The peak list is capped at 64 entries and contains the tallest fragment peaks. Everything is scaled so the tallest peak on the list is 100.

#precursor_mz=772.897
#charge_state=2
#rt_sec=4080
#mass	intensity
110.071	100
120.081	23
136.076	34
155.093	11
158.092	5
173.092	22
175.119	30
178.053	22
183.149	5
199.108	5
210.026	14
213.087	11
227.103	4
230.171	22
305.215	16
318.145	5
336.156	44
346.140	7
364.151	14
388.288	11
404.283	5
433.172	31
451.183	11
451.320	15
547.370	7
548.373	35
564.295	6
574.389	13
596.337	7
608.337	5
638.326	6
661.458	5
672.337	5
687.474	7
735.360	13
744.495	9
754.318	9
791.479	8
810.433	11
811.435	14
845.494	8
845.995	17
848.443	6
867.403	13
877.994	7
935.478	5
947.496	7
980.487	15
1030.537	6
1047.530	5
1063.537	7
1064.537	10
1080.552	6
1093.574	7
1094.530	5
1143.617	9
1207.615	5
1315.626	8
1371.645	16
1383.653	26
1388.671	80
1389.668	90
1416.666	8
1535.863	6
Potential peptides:
1. [TMTpro]-C[Carbamidomethyl]C[Carbamidomethyl]ELLLYNR	90%
Modifications: a TMTpro tag on the N-terminus, carbamidomethylation on C1 and carbamidomethylation on C2
Elemental formula: C60[13C]7H110N16[15N]2O19S2
Share of listed intensity explained: 14%
Backbone bonds with an ion: 6 of 8
Protein's organism: Mus musculus
Residues the ladder does not order: C2-E3, Y7-N8
Ion assignments: immonium Y at 136.08, y1+ at 175.12, whole tag at 305.22, b5+ at 980.49, b4+ at 867.40, b3+ at 754.32, y6+ at 791.48, b6+ at 1093.57, y8+ at 1080.55, y1-NH3+ at 158.09

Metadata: The study covers Acyrthosiphon pisum and Mus musculus. Recorded for this sample: material: tissue membrane protein fraction (pooled TMT mix of six tissues); tmt channels: kidney, heart, brain, liver, brown adipose tissue, white adipose tissue (2 replicates each), tissue mixture; extract: SDC-ACE enriched de-palmitoylated peptides; method: TMTpro labelling, high pH RP fractionation, Orbitrap Exploris 480, HCD; fraction: high pH fraction 04. The enzyme used for digestion was trypsin. Fragmented by HCD.